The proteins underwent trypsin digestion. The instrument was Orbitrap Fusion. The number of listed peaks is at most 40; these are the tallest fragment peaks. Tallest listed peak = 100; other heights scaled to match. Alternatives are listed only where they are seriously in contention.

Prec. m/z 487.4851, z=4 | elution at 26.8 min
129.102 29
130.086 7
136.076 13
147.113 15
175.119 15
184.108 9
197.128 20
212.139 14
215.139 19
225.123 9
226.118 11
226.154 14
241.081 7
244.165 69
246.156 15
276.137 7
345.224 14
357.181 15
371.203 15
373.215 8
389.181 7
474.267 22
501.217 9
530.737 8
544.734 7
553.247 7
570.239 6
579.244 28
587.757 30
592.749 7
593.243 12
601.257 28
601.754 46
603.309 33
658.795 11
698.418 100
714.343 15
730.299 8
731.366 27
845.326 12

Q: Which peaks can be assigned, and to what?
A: 147.113 y1 +K, 244.165 y2 +P, 373.215 y6++, 371.203 b3 +RVD, 601.257 b5 +DD, 730.299 b6 +E, 845.326 b7 +D, 501.217 b8++ +R, 544.734 b9++ +S, 601.754 b10++ +N, 129.102 y1-H2O, 130.086 y1-NH3, 226.154 y2-H2O, 592.749 b10-H2O++, 593.243 b10-NH3++, 389.181 int PQY, 136.076 Imm-Y

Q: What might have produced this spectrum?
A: RVDDDEDRSNPQYIPK, near certain, 99%

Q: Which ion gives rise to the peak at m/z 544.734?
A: Peak m/z 544.734 -> b9++: the first 9 residues (RVDDDEDRS), charge 2+.

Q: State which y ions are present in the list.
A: y1, y2 and y6.

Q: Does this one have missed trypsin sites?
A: It contains 2, located after R1 and R8.